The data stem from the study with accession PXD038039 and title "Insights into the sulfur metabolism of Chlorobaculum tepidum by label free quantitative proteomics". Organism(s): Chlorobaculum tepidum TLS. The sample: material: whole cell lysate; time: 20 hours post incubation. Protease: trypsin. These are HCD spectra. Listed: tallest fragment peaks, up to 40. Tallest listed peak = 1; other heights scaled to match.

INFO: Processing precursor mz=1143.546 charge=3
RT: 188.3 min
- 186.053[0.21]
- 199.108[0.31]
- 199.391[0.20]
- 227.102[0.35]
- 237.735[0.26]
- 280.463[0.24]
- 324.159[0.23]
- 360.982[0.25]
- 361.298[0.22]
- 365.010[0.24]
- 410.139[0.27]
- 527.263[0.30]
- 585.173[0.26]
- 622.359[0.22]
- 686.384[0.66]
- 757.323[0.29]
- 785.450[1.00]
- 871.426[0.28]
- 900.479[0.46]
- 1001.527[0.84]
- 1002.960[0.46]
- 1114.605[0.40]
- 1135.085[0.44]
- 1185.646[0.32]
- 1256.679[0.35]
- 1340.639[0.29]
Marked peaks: 199.108 int. TP, 227.102 int. EP, 410.139 int. FDM(ox), 686.384 y6, 757.323 b6, 785.450 y7, 900.479 y8, 1001.527 y9, 1114.605 y10, 1185.646 y11, 1256.679 y12
Putative peptide: TVFDM(ox)FIEESEPFTPEWAAAITDVPAETIR
Chance of being right: 0.90
Modified residues: oxidation on M5
Theoretical neutral mass: 3427.6170 Da
Intensity explained: 56%
Neutral mass: 3427.616 Da
Stretches of unproven order: T1-F6, I7-A18, P25-R30